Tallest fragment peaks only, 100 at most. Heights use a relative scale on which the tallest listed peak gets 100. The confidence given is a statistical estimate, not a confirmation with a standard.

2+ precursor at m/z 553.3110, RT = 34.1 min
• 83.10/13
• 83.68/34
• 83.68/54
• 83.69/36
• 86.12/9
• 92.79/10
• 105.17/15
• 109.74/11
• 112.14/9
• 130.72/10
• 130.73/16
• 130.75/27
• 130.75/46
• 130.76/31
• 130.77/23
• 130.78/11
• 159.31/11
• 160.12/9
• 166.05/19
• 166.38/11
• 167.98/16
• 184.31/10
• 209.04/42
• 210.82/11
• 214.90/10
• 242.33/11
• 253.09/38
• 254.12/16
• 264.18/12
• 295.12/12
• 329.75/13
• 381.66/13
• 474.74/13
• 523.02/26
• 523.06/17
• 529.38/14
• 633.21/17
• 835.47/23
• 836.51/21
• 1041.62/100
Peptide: NRLLRTVSM[Oxidation] - strong
Theoretical neutral mass: 1104.6074 Da
Matched intensity: 14%
Bond coverage: 3 of 8
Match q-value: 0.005
Source protein: Fatty acyl-CoA reductase 2 (FAR2, Q96K12)
Organism: Homo sapiens
Precursor neutral mass: 1104.607 Da
Ions assigned: 253.09 [y2]; 835.47 [y7]; 836.51 [b7-NH3]; 166.05 [y1]; 254.12 [b2-NH3]

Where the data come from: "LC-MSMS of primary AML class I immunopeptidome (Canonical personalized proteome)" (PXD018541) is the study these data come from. Species sampled: Homo sapiens. Sample conditions: material: leukemic blasts; clinical group: acute myeloid leukemia; extract: MHC class I peptides. The workflow contained no protease digestion step. Run on Q Exactive HF.